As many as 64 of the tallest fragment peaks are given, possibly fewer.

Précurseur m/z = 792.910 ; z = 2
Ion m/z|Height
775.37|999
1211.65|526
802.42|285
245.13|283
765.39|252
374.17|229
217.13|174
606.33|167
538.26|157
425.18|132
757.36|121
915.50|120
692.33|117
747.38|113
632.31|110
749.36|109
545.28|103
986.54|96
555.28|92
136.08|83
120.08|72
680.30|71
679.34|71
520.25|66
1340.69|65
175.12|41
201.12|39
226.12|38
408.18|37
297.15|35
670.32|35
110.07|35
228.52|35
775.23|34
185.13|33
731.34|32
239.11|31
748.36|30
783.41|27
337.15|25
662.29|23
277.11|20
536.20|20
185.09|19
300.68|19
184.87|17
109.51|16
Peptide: PFEPQALGLSPSWR - 0.99
Monoisotopic mass: 1583.8096 Da | Share of listed intensity explained: 52% | Backbone bonds with an ion: 8 of 13 | Protein's organism: Homo sapiens | Observed mass: 1583.805 Da
Annotated peaks: 175.12 (y1); 545.28 (y4); 632.31 (y5); 802.42 (y7); 915.50 (y8); 986.54 (y9); 1211.65 (y11); 606.33 (y11^2); 1340.69 (y12); 245.13 (b2); 374.17 (b3); 670.32 (b6); 783.41 (b7); 765.39 (b7-18); 217.13 (a2); 185.09 (internal SP); 185.13 (internal AL); 201.12 (internal LS); 226.12 (internal PQ); 297.15 (internal PQA); 120.08 (immonium F)

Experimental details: The sample was obtained from Homo sapiens. Digestion of the proteins employed trypsin. Fragmentation method: HCD.